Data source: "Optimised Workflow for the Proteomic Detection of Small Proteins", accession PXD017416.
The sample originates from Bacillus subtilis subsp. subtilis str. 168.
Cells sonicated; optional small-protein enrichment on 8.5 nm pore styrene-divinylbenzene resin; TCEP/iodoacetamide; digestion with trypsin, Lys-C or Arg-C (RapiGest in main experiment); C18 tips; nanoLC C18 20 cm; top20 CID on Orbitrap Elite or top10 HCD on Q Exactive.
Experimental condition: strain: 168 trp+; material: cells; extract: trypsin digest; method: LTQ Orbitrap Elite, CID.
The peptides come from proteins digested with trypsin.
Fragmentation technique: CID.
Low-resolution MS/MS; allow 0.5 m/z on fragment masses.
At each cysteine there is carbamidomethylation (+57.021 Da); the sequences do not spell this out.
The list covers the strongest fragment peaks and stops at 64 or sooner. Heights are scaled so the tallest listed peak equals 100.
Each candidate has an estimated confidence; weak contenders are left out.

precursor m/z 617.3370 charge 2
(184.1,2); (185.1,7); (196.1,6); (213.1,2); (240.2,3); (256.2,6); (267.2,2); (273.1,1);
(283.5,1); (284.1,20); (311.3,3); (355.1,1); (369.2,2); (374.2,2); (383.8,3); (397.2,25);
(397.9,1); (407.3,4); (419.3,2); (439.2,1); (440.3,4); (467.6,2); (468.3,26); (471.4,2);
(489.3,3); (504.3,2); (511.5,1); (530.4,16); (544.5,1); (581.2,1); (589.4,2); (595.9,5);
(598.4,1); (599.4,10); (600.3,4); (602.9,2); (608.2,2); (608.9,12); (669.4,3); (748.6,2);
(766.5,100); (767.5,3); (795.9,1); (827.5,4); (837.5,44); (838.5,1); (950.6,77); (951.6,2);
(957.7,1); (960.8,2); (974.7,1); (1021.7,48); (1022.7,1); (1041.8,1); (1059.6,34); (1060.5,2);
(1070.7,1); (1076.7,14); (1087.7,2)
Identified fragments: y(3) +FLK at 407.3, y(5) +FD at 669.4, y(6) +P at 766.5, y(6)^2 at 383.8, y(7) +A at 837.5, y(7)^2 at 419.3, y(8) +L at 950.6, y(9) +A at 1021.7, b(2) +[Delta:H(2)C(2)]-WA at 284.1, b(3) +L at 397.2, b(4) +A at 468.3, b(7) +PFD at 827.5, b(2)-NH3 at 267.2, a(1) at 185.1, a(2) at 256.2, a(4) at 440.3, a(9) at 1059.6, y(6) M+1 at 767.5, y(7) M+1 at 838.5, y(8) M+1 at 951.6, y(9) M+1 at 1022.7
Putative peptide: [Delta:H(2)C(2)]-WALAPFDFLK, 0.60
Observed mass: 1232.659 Da